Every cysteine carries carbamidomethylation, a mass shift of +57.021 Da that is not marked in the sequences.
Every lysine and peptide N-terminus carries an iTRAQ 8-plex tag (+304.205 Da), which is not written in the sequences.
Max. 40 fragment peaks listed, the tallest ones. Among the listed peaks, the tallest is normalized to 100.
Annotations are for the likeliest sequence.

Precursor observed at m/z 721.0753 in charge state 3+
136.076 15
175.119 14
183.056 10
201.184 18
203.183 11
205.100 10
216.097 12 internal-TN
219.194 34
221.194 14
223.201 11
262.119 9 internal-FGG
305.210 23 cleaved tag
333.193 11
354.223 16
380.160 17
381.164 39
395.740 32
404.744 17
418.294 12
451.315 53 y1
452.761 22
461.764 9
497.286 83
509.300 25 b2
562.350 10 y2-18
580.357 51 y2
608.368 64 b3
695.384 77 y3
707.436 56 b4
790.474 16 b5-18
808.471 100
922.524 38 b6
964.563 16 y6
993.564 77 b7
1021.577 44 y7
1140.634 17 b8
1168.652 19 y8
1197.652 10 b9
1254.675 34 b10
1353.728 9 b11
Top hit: GFVVTNAFGGVLDEK
Chance of being right: 99%
Modifications: only the fixed ones | Elemental formula: C85[13C]14H157N23[15N]2O28 | Monoisotopic mass: 2160.2040 Da | Precursor mass error: +0.0 ppm | Intensity explained: 57% | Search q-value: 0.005 | From protein: NAD(P)-binding domain-containing protein (PHATRDRAFT_10747, B7FUD8) | Position in protein: 147-161 | Taxon: Phaeodactylum tricornutum | Measured neutral mass: 2160.204 Da | Specificity: one end was not made by the enzyme

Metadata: The material is from Phaeodactylum tricornutum. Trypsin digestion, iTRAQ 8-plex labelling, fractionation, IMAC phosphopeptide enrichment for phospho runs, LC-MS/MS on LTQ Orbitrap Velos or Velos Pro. Sample conditions: material: cells. Cleavage enzyme: trypsin. Tandem mass spectra were obtained on LTQ Orbitrap Velos.